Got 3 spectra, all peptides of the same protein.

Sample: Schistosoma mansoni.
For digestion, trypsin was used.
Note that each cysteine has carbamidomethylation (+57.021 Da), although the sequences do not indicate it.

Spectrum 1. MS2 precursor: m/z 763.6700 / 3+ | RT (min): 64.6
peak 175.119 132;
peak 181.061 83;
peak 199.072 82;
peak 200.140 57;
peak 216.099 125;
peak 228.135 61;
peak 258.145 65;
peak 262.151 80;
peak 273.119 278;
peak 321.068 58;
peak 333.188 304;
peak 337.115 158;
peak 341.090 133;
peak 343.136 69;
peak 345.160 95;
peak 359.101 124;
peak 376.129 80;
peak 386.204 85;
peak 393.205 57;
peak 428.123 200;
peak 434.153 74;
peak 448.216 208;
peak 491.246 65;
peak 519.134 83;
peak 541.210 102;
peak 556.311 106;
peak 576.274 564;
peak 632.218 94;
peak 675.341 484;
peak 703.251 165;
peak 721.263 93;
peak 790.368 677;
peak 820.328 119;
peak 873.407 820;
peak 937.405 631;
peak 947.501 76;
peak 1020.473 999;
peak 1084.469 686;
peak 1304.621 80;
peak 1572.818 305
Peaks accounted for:
  175.12 y1+
  199.07 b2-H2O+
  200.14 int(NL-CO)
  216.10 y4-NH3++
  228.14 int(NL)
  258.15 int(VTG)
  262.15 y2+
  273.12 int(TGN)
  321.07 int(CC)
  333.19 y3+
  345.16 int(CIA)
  359.10 b3-H2O+
  386.20 int(TGNL)
  434.15 int(CCI)
  448.22 y4+
  519.13 b4-H2O+
  576.27 y5+
  632.22 b5-H2O+
  675.34 y6+
  703.25 b6-H2O+
  721.26 b6+
  790.37 y7+
  820.33 b7+
  873.41 y8-CH4SO+
  937.41 y8+
  1020.47 y9-CH4SO+
  1084.47 y9+
  1304.62 y12-CH4SO+
Likeliest peptide: ESCCIAVTGNLFM[Oxidation]DVQDASR
Probability correct: 99%

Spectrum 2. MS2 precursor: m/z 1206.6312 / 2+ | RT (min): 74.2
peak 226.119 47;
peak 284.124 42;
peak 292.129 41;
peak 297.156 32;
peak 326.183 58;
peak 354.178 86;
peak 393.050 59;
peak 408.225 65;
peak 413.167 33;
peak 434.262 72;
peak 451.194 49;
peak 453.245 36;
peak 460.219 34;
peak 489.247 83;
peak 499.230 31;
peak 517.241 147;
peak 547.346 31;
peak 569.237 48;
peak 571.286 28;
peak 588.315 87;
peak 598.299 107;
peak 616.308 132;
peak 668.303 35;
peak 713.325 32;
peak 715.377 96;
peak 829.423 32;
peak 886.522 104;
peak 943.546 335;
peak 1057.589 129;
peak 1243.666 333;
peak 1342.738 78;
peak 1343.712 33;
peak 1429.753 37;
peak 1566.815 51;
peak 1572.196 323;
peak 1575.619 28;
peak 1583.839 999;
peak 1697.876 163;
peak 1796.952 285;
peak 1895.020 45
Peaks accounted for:
  226.12 b3+
  284.12 int(GPE)
  292.13 int(GAY)
  297.16 int(PAGA)
  326.18 a5+
  354.18 b5+
  434.26 y4+
  460.22 int(PAGAY)
  489.25 a6+
  499.23 b6-H2O+
  517.24 b6+
  547.35 y5+
  588.32 a7+
  598.30 b7-H2O+
  616.31 b7+
  715.38 b8+
  829.42 b9+
  886.52 y8+
  943.55 y9+
  1057.59 y10+
  1243.67 y11+
  1342.74 y12+
  1429.75 y13+
  1566.82 y15-NH3+
  1583.84 y15+
  1697.88 y16+
  1796.95 y17+
Likeliest peptide: GPAGAYVVNPGSVWNGPELLSSLK
Probability correct: 99%

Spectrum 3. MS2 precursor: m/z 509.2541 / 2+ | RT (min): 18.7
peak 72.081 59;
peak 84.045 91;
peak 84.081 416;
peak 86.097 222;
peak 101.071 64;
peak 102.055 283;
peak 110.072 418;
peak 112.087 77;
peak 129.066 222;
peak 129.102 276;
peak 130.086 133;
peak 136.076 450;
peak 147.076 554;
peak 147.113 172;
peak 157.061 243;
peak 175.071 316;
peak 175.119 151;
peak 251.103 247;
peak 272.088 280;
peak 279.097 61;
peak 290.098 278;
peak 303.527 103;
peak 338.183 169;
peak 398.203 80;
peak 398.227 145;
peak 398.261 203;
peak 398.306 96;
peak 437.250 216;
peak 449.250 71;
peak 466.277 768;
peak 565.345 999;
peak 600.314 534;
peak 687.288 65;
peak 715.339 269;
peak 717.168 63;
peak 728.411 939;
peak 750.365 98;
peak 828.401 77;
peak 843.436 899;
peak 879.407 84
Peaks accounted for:
  72.08 Imm-V
  84.08 Imm-K-NH3
  112.09 Imm-R-NH3
  129.10 y1-H2O+
  130.09 y1-NH3+
  136.08 Imm-Y
  147.08 a2+
  147.11 y1+
  157.06 b2-H2O+
  175.07 b2+
  251.10 int(DY-CO)
  272.09 b3-H2O+
  279.10 int(DY)
  290.10 b3+
  449.25 y3-NH3+
  466.28 y3+
  565.35 y4+
  728.41 y5+
  843.44 y6+
Likeliest peptide: SSDYVYRK
Probability correct: 99%

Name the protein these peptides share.
Metallo-beta-lactamase domain-containing protein 1 (A0A5K4F0M2).

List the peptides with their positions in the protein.
SSDYVYRK (19-26), GPAGAYVVNPGSVWNGPELLSSLK (34-57), ESCCIAVTGNLFMDVQDASR (155-174).

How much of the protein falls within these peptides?
They cover 52 of 236 residues (22%).